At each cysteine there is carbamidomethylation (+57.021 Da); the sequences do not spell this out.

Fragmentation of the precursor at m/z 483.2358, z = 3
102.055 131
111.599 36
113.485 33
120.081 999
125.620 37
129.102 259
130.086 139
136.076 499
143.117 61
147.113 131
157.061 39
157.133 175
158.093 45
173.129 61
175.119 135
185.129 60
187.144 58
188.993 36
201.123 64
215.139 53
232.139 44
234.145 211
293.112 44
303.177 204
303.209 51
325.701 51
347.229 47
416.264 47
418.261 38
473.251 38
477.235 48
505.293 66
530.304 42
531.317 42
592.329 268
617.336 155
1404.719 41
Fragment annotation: a1 = 102.055, imm. F = 120.081, y1-H2O = 129.102, y1-NH3 = 130.086, imm. Y = 136.076, y1 = 147.113, AI-CO internal = 157.133, AI internal = 185.129, y4-NH3 2+ = 201.123, y2 = 234.145, YE internal = 293.112, y3 = 347.229, y4 = 418.261, parent-H2O 3+ = 477.235, y5 = 505.293, y6 = 592.329
Best hit: ESLYESFSSAISK
Confidence: 99%
Mods: none
Chemical formula: C64H98N14O24
Theoretical neutral mass: 1446.6878 Da
Error: -1.6 ppm
Backbone bonds with an ion: 6 of 12
Measured neutral mass: 1446.686 Da

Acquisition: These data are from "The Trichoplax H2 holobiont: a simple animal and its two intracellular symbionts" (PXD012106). The specimen is from Trichoplax sp. H2. Experimental condition: material: whole animals. The peptides come from proteins digested with trypsin. For these measurements the instrument was Q Exactive and fragmentation was done by HCD.